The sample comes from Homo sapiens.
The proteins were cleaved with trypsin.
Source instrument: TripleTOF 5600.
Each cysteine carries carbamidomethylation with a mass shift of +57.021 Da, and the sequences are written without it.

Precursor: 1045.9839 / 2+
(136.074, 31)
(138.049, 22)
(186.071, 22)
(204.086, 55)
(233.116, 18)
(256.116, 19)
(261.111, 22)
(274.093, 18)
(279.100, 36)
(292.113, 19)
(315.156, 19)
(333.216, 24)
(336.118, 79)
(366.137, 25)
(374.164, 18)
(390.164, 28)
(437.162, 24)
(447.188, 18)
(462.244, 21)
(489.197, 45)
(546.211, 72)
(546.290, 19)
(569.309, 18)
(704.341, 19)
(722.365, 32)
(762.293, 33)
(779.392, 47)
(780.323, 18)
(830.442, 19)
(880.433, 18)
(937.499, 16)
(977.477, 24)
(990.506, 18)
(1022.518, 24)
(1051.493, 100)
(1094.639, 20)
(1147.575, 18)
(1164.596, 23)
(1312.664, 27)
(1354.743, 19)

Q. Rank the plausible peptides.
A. [Gln->pyro-Glu]-QVYDGFSFIGNTGPYEVSK
Confidence: 0.99
Runners-up: nothing close

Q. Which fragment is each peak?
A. 1051.49: y10; 336.12: internal YDG; 546.21: b5; 779.39: y7; 489.20: b4; 762.29: b7-H2O; 722.37: y6; 136.07: Y immonium; 390.16: internal PYE; 333.22: y3; 977.48: y9-NH3; 1164.60: y11; 880.43: y8; 374.16: b3; 447.19: internal GPYE; 1147.58: y11-NH3; 780.32: b7